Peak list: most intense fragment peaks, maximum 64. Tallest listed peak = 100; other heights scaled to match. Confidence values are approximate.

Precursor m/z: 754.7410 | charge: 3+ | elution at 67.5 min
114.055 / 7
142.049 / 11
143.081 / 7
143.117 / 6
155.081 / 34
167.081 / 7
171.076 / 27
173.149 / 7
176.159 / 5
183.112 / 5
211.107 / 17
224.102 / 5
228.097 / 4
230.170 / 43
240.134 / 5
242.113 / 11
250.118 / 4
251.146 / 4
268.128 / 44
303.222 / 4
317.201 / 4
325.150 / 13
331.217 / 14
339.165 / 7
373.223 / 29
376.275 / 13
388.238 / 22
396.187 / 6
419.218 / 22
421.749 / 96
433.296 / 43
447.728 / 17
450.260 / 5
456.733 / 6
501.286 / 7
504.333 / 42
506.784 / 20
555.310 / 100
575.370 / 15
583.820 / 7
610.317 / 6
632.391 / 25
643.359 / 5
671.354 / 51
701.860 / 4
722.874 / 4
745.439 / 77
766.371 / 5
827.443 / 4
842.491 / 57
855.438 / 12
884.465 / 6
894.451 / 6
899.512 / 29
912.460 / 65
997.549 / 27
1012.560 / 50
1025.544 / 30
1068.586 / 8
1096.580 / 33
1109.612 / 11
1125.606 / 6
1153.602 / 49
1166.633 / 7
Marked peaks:
- internal-AA, 143.081
- internal-GP, 155.081
- internal-GP(+15.99), 171.076
- internal-PP(+15.99)-CO, 183.112
- internal-PP(+15.99), 211.107
- internal-GPS-H2O, 224.102
- cleaved tag, 230.170
- internal-GPS, 242.113
- internal-P(+15.99)GP, 268.128
- a1, 303.222
- internal-GPP(+15.99)G, 325.150
- b1, 331.217
- internal-AGPP(+15.99), 339.165
- y6++, 373.223
- y1, 376.275
- b2, 388.238
- y7++, 421.749
- y2, 433.296
- y8++, 450.260
- b3, 501.286
- y3, 504.333
- y9++, 506.784
- y10++, 555.310
- y4, 575.370
- y11++, 583.820
- y5, 632.391
- a5, 643.359
- b5, 671.354
- y6, 745.439
- a7, 827.443
- y7, 842.491
- b7, 855.438
- a8, 884.465
- b8-H2O, 894.451
- y8, 899.512
- b8, 912.460
- a9, 997.549
- y9, 1012.560
- b9, 1025.544
- a10, 1068.586
- b10, 1096.580
- y10, 1109.612
- a11, 1125.606
- b11, 1153.602
- y11, 1166.633
Peptide: (+229.16)-TGP(+15.99)P(+15.99)GPSGIAGPP(+15.99)GPP(+15.99)GAAGK(+229.16)
Probability correct: 0.75
Observed mass: 2261.201 Da

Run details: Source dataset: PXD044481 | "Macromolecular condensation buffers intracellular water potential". The sample was obtained from Mus musculus. Sample conditions: material: primary lung fibroblasts; tmt channels: control, hypoosmotic, hyperosmotic, low temperature, high temperature (duplicates) mixed in one run. Cleaved with trypsin. Fragmentation was carried out by HCD, with Q Exactive as the instrument.